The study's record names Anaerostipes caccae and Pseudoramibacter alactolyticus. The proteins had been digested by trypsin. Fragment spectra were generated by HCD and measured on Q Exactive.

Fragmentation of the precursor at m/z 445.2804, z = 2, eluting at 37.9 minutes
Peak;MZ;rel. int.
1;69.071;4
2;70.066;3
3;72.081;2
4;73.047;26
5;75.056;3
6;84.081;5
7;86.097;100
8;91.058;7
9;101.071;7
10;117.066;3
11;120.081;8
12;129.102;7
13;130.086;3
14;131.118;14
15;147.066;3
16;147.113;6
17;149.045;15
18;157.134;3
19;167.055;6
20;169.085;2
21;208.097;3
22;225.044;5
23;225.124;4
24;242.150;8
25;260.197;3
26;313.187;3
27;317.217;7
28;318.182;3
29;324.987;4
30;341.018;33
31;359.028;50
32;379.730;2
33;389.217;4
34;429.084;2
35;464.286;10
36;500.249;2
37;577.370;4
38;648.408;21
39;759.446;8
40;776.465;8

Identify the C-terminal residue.
K, that is, lysine.

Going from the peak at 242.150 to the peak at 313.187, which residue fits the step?
The separation is 71.037, consistent with alanine (A) at residue mass 71.037.

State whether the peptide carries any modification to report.
The answer is no.

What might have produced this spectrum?
IQALFGLK (confident)

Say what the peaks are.
K-NH3 immonium (84.08) | L/I immonium (86.10) | Q immonium (101.07) | F immonium (120.08) | y1-H2O (129.10) | y1-NH3 (130.09) | y1 (147.11) | b2-NH3 (225.12) | b2 (242.15) | y2 (260.20) | b3 (313.19) | y3 (317.22) | internal LFG (318.18) | internal ALFG (389.22) | y4 (464.29) | y5 (577.37) | y6 (648.41) | y7-NH3 (759.45) | y7 (776.47)

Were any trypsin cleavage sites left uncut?
None present.